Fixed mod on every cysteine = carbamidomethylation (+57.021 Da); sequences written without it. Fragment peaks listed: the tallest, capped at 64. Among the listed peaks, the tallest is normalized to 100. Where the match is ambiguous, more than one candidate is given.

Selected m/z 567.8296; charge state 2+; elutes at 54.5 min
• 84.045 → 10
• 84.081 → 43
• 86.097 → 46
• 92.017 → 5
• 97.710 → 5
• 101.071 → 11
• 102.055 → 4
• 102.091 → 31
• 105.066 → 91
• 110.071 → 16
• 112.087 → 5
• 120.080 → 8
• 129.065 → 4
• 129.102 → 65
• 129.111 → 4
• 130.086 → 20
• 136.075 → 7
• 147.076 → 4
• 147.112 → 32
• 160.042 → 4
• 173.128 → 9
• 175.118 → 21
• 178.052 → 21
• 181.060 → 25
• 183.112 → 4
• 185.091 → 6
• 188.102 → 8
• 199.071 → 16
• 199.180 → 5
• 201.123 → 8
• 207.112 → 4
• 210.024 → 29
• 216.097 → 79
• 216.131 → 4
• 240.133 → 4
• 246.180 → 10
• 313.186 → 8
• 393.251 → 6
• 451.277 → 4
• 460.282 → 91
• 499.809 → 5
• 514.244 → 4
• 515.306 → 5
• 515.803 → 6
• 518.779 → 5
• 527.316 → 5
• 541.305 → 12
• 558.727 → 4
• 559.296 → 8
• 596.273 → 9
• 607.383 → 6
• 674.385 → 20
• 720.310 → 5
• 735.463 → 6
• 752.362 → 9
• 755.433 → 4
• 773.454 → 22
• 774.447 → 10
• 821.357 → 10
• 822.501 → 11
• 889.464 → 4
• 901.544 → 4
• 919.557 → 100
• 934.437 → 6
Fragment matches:
y(1) +K 147.112
y(2) +V 246.180
y(3) +F 393.251
y(5) +TL 607.383
y(6) +K 735.463
y(7) +S 822.501
y(8) +P 919.557
y(8)^2 460.282
b(2) +SQ 216.097
b(8) 889.464
y(1)-18 129.102
y(1)-17 130.086
y(8)-18 901.544
y(8)-18^2 451.277
y(9)-18^2 515.306
y(9)-17^2 515.803
b(2)-17 199.071
a(2) 188.102
PS internal 185.091
SK internal 216.131
PSK internal 313.186
PSKTL internal 527.316
PSKTLF internal 674.385
immonium Q-17 84.045
immonium K-17 84.081
immonium L/I 86.097
immonium Q 101.071
immonium F 120.080
Rank 1: SQPSKTLFVK (0.99)
Mods: none
Theoretical neutral mass: 1133.6445 Da
Precursor error: +0.2 ppm
Cleavages seen: 7 of 9
Measured neutral mass: 1133.645 Da
Order not fixed by the main ion series: S1-Q2, T6-L7

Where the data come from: The study's record names Homo sapiens and Mus musculus. The proteins underwent trypsin digestion. Which instrument? Q Exactive.